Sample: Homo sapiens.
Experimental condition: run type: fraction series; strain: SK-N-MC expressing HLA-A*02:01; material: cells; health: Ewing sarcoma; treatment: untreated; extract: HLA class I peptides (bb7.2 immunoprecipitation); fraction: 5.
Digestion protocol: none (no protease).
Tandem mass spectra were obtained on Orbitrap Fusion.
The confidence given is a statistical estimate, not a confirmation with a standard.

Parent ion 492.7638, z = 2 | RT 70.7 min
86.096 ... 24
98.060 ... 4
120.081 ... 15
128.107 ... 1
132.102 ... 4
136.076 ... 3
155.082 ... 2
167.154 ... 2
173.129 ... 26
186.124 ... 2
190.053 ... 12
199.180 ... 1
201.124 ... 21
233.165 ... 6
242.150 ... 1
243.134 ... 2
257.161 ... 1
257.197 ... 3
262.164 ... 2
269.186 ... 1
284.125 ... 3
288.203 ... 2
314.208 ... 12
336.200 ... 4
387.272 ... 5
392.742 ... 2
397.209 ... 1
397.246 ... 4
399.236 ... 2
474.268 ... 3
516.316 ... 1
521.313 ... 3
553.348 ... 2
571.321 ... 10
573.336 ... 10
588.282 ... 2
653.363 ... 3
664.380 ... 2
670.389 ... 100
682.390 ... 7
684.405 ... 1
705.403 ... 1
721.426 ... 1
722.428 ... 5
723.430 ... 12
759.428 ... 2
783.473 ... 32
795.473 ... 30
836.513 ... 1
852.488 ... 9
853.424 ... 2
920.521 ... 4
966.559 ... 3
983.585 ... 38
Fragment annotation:
- 795.47: y7
- 86.10: L/I immonium
- 190.05: b1
- 682.39: y6
- 397.25: y4
- 132.10: y1
- 553.35: y5
- 588.28: b4
- 664.38: y6-H2O
- 853.42: b7
Best hit: [Acetyl]-M[Oxidation]LERPPAL
Conf.: secure
Could also be: n/a
PTMs: acetylation on the N-terminus and oxidation on M1; Precursor error: +2.1 ppm; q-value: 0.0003; Protein match: Membrane-associated tyrosine- and threonine-specific cdc2-inhibitory kinase (PKMYT1, Q99640); Observed mass: 983.513 Da
Probable co-eluting peptide: SILPGELRV, 2+, precursor 492.30. Ions: b2 201.12, b3 314.21, y3 387.27, y4 516.32, y5 573.34, y6 670.39, y7 783.47